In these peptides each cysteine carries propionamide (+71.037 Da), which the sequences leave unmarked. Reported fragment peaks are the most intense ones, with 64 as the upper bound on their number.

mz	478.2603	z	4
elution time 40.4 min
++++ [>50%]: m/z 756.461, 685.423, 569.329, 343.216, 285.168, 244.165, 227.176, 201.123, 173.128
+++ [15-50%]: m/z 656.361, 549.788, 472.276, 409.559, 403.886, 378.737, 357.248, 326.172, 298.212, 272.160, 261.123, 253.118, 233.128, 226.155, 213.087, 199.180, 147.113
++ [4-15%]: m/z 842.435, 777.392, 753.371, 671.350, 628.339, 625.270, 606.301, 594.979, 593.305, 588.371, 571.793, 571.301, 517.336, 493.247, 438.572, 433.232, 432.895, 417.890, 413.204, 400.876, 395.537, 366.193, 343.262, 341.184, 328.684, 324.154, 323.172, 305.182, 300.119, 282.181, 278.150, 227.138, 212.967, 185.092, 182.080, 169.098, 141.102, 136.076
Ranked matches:
1. KPDQHFKPYLSPDLPK 0.99
Modifications: none; Chemical formula: C90H136N22O24; Matched intensity: 33%; Backbone bonds with an ion: 10 of 15; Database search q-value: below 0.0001; Organism: Bos taurus; Precursor neutral mass: 1909.012 Da
Fragment ions: imm(Y) = 136.08, y1 = 147.11, b2 = 226.16, y2-NH3 = 227.14, y2 = 244.17, y5²⁺ = 285.17, int(SPD) = 300.12, b3-H2O = 323.17, b3-NH3 = 324.15, int(PDL) = 326.17, y6²⁺ = 328.68, b3 = 341.18, y3 = 357.25, int(LSPD) = 413.20, y4 = 472.28, y5 = 569.33, b5 = 606.30, int(PDQHF) = 625.27, y6 = 656.36, b11²⁺ = 671.35, b6 = 753.37, b13²⁺ = 777.39

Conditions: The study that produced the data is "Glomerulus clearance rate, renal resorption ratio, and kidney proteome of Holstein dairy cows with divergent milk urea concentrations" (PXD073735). This sample is of Bos taurus origin. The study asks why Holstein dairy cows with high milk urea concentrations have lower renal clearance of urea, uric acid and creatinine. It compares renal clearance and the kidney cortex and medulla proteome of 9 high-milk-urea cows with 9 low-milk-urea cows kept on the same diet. The protein sample was treated with trypsin for digestion. What were the spectra measured on? Q Exactive HF.